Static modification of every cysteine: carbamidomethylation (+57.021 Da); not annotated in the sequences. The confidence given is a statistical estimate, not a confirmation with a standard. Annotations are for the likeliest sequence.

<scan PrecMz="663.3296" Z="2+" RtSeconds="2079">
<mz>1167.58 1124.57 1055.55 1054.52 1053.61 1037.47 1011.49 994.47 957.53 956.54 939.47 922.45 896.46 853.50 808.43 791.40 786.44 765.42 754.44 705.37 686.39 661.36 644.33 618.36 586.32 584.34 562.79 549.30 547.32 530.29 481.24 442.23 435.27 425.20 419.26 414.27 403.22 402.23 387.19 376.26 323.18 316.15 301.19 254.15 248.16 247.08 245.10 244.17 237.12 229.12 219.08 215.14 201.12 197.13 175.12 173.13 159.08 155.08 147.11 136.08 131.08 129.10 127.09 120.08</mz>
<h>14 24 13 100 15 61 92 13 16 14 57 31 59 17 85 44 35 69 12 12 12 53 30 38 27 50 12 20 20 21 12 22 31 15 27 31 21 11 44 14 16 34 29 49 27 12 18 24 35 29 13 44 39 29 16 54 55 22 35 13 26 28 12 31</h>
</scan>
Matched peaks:
147.11 → y1 +K
248.16 → y2 +T
419.26 → y3 +K(+43.01)
547.32 → y4 +Q
661.36 → y5 +N
808.43 → y6 +F
939.47 → y7 +M
1167.58 → y9 +LD
159.08 → b2 +AS
387.19 → b4 +LD
129.10 → y1-H2O
402.23 → y3-NH3
530.29 → y4-NH3
644.33 → y5-NH3
791.40 → y6-NH3
922.45 → y7-NH3
1037.47 → y8-NH3
254.15 → b3-H2O
131.08 → a2
244.17 → a3
173.13 → internal SL-CO
201.12 → internal SL
219.08 → internal DM-CO
229.12 → internal LD
247.08 → internal DM
316.15 → internal SLD
120.08 → F immonium
Top hit: ASLDMFNQK(+43.01)TK
Conf.: probable
Chemical formula: C56H92N16O19S; Monoisotopic mass: 1324.6445 Da; Share of listed intensity explained: 48%; Bonds covered: 8 of 10; Species: Mus musculus; Observed mass: 1324.645 Da; Residues whose order the peaks leave open: A1-S2, L3-D4

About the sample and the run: Taxon: Mus musculus. The study asks how amino acids regulate ammonia removal and shows that SIRT4 removes lysine carbamylation from ornithine transcarbamylase (OTC K307) to inactivate it. These two runs are carbamyl-lysine-enriched peptide analyses of mouse liver, used to screen for carbamylated proteins. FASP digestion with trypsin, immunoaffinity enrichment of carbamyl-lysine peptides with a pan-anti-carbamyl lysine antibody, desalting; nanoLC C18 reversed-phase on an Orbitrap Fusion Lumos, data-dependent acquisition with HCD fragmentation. Enzyme used for proteolysis: trypsin. Acquisition: HCD on Orbitrap Fusion Lumos.